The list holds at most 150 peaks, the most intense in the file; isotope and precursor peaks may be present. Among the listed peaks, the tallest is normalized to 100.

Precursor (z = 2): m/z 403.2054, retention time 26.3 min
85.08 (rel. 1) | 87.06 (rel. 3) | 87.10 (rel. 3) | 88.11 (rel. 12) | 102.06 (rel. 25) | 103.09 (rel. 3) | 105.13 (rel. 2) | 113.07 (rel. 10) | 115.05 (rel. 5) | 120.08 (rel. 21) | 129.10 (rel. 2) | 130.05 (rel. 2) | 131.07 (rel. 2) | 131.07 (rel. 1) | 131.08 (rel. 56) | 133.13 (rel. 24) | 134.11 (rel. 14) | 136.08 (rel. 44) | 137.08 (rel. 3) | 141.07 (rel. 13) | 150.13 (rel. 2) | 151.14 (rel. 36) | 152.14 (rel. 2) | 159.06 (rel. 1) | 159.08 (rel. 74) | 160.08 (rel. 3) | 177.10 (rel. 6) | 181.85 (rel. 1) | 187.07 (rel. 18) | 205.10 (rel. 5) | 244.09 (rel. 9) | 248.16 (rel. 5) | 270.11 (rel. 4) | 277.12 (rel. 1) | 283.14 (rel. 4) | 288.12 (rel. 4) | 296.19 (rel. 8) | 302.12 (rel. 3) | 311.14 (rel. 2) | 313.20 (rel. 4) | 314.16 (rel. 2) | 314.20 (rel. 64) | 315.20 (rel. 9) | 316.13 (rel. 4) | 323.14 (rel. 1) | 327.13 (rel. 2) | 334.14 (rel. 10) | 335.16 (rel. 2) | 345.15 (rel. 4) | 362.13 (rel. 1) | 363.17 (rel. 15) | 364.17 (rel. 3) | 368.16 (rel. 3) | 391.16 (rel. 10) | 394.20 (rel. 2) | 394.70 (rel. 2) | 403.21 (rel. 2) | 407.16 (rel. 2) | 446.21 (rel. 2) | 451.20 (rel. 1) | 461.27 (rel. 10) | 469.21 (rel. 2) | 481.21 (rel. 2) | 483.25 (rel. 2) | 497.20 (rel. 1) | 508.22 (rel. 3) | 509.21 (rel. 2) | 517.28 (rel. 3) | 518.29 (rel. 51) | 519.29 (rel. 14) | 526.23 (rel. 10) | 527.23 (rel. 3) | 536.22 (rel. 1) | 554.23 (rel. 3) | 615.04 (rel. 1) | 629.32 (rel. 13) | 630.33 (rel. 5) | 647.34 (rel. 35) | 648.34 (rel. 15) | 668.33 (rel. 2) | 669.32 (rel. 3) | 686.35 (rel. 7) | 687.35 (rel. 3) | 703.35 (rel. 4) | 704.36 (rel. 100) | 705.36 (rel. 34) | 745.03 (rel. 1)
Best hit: TGEGFYK(+4.03)
Certainty: very strong, 99%
Mods: a SILAC label on K7
Molecular formula: C37H48[2H]4N8O12
Precursor error: +0.8 ppm
Cleavages seen: 6 of 6
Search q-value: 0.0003
Protein: Hydroxyacyl-coenzyme A dehydrogenase, mitochondrial (HADH, Q16836)
Location: 306-312
Residues the ladder does not order: none
Interpreted peaks: 102.06: imm. E, 120.08: imm. F, 131.08: a2, 133.13: y1-H2O, 134.11: y1-NH3, 136.08: imm. Y, 137.08: imm. Y+i, 141.07: b2-H2O, 151.14: y1, 152.14: y1+i, 159.08: b2, 160.08: b2+i, 177.10: GF-CO internal, 187.07: GE internal, 205.10: GF internal, 244.09: GEG internal, 270.11: b3-H2O, 283.14: FY-CO internal, 288.12: b3, 296.19: y2-H2O, 311.14: FY internal, 314.20: y2, 315.20: y2+i, 316.13: EGF-H2O internal, 327.13: b4-H2O, 334.14: EGF internal, 368.16: GFY internal, 391.16: GEGF internal, 394.20: p-H2O(2+), 394.70: p-H2O(2+)+i, 403.21: p(2+), 461.27: y3, 497.20: EGFY internal, 518.29: y4, 519.29: y4+i, 629.32: y5-H2O, 630.33: y5-H2O+i, 647.34: y5, 648.34: y5+i, 686.35: y6-H2O, 687.35: y6-H2O+i, 704.36: y6, 705.36: y6+i

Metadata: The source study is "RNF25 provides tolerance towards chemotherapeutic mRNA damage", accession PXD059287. Source species: Homo sapiens. Protease: trypsin. Fragment spectra were generated by HCD and measured on Q Exactive Plus.